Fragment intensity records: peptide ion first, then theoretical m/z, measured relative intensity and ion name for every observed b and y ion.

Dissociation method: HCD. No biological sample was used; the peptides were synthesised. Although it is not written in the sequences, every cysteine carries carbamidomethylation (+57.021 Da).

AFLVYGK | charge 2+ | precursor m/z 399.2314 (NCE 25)
mz 147.1128 intensity 41 = y1
mz 204.1343 intensity 155 = y2
mz 219.1128 intensity 395 = b2
mz 290.1787 intensity 34 = y5^2
mz 332.1969 intensity 65 = b3
mz 363.7129 intensity 39 = y6^2
mz 367.1976 intensity 477 = y3
mz 466.2660 intensity 379 = y4
mz 579.3501 intensity 999 = y5
mz 726.4185 intensity 104 = y6

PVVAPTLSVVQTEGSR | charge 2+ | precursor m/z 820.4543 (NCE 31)
mz 175.1190 intensity 10 = y1
mz 197.1284 intensity 461 = b2
mz 296.1969 intensity 455 = b3
mz 319.1725 intensity 51 = y3
mz 367.2340 intensity 237 = b4
mz 448.2150 intensity 14 = y4
mz 464.2867 intensity 21 = b5
mz 538.2908 intensity 3 = y10^2
mz 549.2627 intensity 29 = y5
mz 565.3344 intensity 9 = b6
mz 637.3409 intensity 92 = y12^2
mz 672.8595 intensity 33 = y13^2
mz 677.3213 intensity 58 = y6
mz 678.4185 intensity 11 = b7
mz 765.4505 intensity 4 = b8
mz 776.3897 intensity 116 = y7
mz 875.4581 intensity 68 = y8
mz 962.4902 intensity 209 = y9
mz 1075.5742 intensity 84 = y10
mz 1176.6219 intensity 77 = y11
mz 1273.6747 intensity 999 = y12
mz 1344.7118 intensity 261 = y13
mz 1443.7802 intensity 140 = y14
mz 1542.8486 intensity 9 = y15

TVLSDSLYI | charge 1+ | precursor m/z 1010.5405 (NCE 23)
mz 201.1234 intensity 77 = b2
mz 295.1652 intensity 79 = y2
mz 314.2074 intensity 111 = b3
mz 401.2395 intensity 80 = b4
mz 516.2664 intensity 361 = b5
mz 603.2985 intensity 460 = b6
mz 697.3403 intensity 134 = y6
mz 716.3825 intensity 935 = b7
mz 810.4244 intensity 271 = y7
mz 879.4458 intensity 999 = b8

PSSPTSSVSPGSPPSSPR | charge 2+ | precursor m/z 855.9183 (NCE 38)
mz 175.1190 intensity 91 = y1
mz 185.0921 intensity 243 = b2
mz 272.1241 intensity 131 = b3
mz 272.1717 intensity 169 = y2
mz 359.2037 intensity 43 = y3
mz 369.1768 intensity 100 = b4
mz 441.2274 intensity 41 = y9^2
mz 446.2358 intensity 31 = y4
mz 470.2245 intensity 49 = b5
mz 543.2885 intensity 140 = y5
mz 640.3413 intensity 591 = y6
mz 644.2886 intensity 20 = b7
mz 720.3599 intensity 17 = y15^2
mz 727.3734 intensity 84 = y7
mz 743.3570 intensity 15 = b8
mz 784.3948 intensity 136 = y8
mz 881.4476 intensity 999 = y9
mz 968.4796 intensity 827 = y10
mz 1067.5480 intensity 222 = y11
mz 1154.5801 intensity 199 = y12
mz 1241.6121 intensity 197 = y13
mz 1342.6598 intensity 114 = y14
mz 1439.7125 intensity 199 = y15
mz 1526.7445 intensity 43 = y16
mz 1613.7766 intensity 41 = y17

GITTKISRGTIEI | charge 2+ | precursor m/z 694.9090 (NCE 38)
mz 132.1019 intensity 117 = y1
mz 171.1128 intensity 489 = b2
mz 261.1445 intensity 45 = y2
mz 272.1605 intensity 225 = b3
mz 373.2082 intensity 35 = b4
mz 374.2286 intensity 16 = y3
mz 388.2191 intensity 16 = y7^2
mz 429.2638 intensity 58 = b8^2
mz 457.7745 intensity 17 = b9^2
mz 501.3031 intensity 26 = b5
mz 508.2984 intensity 60 = b10^2
mz 508.8086 intensity 112 = y9^2
mz 559.3324 intensity 57 = y10^2
mz 564.8404 intensity 36 = b11^2
mz 609.8563 intensity 62 = y11^2
mz 614.3872 intensity 73 = b6
mz 629.3617 intensity 73 = b12^2
mz 688.3988 intensity 81 = y6
mz 701.4192 intensity 17 = b7
mz 775.4308 intensity 750 = y7
mz 857.5203 intensity 113 = b8
mz 888.5149 intensity 999 = y8
mz 914.5418 intensity 19 = b9
mz 1015.5895 intensity 73 = b10
mz 1016.6099 intensity 581 = y9
mz 1117.6576 intensity 400 = y10
mz 1128.6736 intensity 51 = b11
mz 1218.7052 intensity 393 = y11
mz 1257.7162 intensity 35 = b12

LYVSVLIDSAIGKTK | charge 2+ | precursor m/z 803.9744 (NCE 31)
mz 147.1128 intensity 138 = y1
mz 248.1605 intensity 117 = y2
mz 277.1547 intensity 999 = b2
mz 376.2231 intensity 189 = b3
mz 433.2769 intensity 227 = y4
mz 463.2551 intensity 168 = b4
mz 523.3162 intensity 70 = y10^2
mz 546.3610 intensity 109 = y5
mz 562.3235 intensity 101 = b5
mz 572.8505 intensity 33 = y11^2
mz 616.3665 intensity 147 = y12^2
mz 617.3981 intensity 72 = y6
mz 665.9006 intensity 233 = y13^2
mz 675.4076 intensity 92 = b6
mz 704.4301 intensity 295 = y7
mz 819.4570 intensity 566 = y8
mz 932.5411 intensity 703 = y9
mz 1045.6252 intensity 939 = y10
mz 1144.6936 intensity 201 = y11
mz 1231.7256 intensity 554 = y12
mz 1330.7941 intensity 237 = y13

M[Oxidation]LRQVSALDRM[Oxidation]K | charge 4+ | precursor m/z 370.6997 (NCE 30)
mz 147.1128 intensity 432 = y1
mz 225.6283 intensity 336 = y3^2
mz 273.1469 intensity 125 = b4^2
mz 283.1418 intensity 86 = y4^2
mz 294.1482 intensity 89 = y2
mz 339.6838 intensity 622 = y5^2
mz 375.2024 intensity 678 = y6^2
mz 407.2240 intensity 300 = y10^3
mz 417.2278 intensity 223 = b3
mz 418.7184 intensity 999 = y7^2
mz 444.9187 intensity 228 = y11^3
mz 450.2493 intensity 264 = y3
mz 468.2526 intensity 101 = y8^2
mz 545.2864 intensity 372 = b4
mz 565.2762 intensity 782 = y4
mz 644.3549 intensity 114 = b5
mz 678.3604 intensity 496 = y5
mz 731.3868 intensity 60 = b6
mz 749.3975 intensity 145 = y6
mz 836.4294 intensity 146 = y7

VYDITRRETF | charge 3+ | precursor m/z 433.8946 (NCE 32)
mz 166.0863 intensity 123 = y1
mz 263.1390 intensity 12 = b2
mz 267.1339 intensity 28 = y2
mz 405.2169 intensity 14 = y6^2
mz 452.7536 intensity 13 = b7^2
mz 461.7589 intensity 412 = y7^2
mz 519.2723 intensity 518 = y8^2
mz 552.2776 intensity 25 = y4
mz 592.2977 intensity 63 = b5
mz 600.8040 intensity 999 = y9^2

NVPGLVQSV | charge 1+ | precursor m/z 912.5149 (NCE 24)
mz 118.0863 intensity 1 = y1
mz 214.1186 intensity 5 = b2
mz 311.1714 intensity 4 = b3
mz 333.1768 intensity 16 = y3
mz 368.1928 intensity 3 = b4
mz 432.2453 intensity 16 = y4
mz 481.2769 intensity 44 = b5
mz 545.3293 intensity 5 = y5
mz 580.3453 intensity 122 = b6
mz 602.3508 intensity 1 = y6
mz 699.4036 intensity 999 = y7
mz 708.4039 intensity 86 = b7
mz 795.4359 intensity 56 = b8
mz 798.4720 intensity 16 = y8

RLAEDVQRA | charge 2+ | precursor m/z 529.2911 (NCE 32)
mz 246.1561 intensity 31 = y2
mz 270.1924 intensity 40 = b2
mz 341.2296 intensity 26 = b3
mz 342.6874 intensity 23 = b6^2
mz 374.2146 intensity 28 = y3
mz 406.7167 intensity 9 = b7^2
mz 470.2722 intensity 137 = b4
mz 473.2831 intensity 811 = y4
mz 484.7672 intensity 311 = b8^2
mz 585.2991 intensity 999 = b5
mz 588.3100 intensity 111 = y5
mz 684.3675 intensity 266 = b6
mz 717.3526 intensity 55 = y6
mz 788.3897 intensity 167 = y7
mz 812.4261 intensity 199 = b7
mz 901.4738 intensity 223 = y8